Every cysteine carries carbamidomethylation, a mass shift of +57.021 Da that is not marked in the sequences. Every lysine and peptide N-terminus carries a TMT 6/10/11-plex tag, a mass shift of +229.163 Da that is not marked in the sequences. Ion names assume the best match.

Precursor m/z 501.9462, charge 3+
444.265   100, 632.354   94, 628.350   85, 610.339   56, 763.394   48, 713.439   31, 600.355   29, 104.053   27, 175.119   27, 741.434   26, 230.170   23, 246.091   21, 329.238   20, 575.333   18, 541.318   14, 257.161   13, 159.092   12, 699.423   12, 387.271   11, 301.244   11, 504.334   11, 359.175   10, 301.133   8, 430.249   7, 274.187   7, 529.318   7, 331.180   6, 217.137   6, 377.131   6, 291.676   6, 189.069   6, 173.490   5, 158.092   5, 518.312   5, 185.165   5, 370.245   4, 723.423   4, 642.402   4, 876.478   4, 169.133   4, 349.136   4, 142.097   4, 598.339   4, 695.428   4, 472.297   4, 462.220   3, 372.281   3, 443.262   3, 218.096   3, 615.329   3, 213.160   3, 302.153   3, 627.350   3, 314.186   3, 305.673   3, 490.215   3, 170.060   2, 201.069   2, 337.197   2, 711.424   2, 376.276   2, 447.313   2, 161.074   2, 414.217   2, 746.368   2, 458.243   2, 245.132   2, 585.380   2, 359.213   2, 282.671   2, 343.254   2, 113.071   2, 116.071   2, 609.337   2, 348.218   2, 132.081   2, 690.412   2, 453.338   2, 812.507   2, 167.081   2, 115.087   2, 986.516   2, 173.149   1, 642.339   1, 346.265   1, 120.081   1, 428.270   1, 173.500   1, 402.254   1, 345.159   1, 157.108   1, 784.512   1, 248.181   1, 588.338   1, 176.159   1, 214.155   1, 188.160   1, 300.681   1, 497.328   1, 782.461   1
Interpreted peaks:
y1 +R: 175.119
y2 +V: 274.187
y3 +I: 387.271
y4 +M: 518.312
y5 +G: 575.333
y6 +G: 632.354
y7 +M: 763.394
y8 +I: 876.478
b1 +V: 329.238
b2 +D: 444.265
b3 +P: 541.318
b4 +S: 628.350
b5 +I: 741.434
b8 +MGG: 986.516
y1-H2O: 157.108
y1-NH3: 158.092
y2-NH3: 257.161
y3-NH3: 370.245
y6-NH3: 615.329
y7-NH3: 746.368
b4-H2O: 610.339
b5-H2O: 723.423
a1: 301.244
a4: 600.355
a5: 713.439
internal MG-CO: 161.074
internal IV-CO: 185.165
internal MG: 189.069
internal IV: 213.160
internal IM-CO: 217.137
internal IM: 245.132
internal MGG: 246.091
internal IMG: 302.153
internal IMGG: 359.175
internal MGGM: 377.131
imm M: 104.053
tag ion: 230.170
Possible peptides:
1) VDPSIMGGMIVR | 99%
Mods: only the fixed ones
Elemental formula: C62[13C]4H115N16[15N]O18S2
Calculated monoisotopic mass: 1502.8152 Da
Precursor mass error: +1.0 ppm
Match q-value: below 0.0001
Neutral mass: 1502.817 Da

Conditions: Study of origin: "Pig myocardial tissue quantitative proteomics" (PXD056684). Biological source: Sus scrofa domesticus. Recorded for this sample: strain: Large White; material: myocardial tissue. Proteins were proteolysed with trypsin. Instrument and fragmentation method: Orbitrap Fusion, HCD.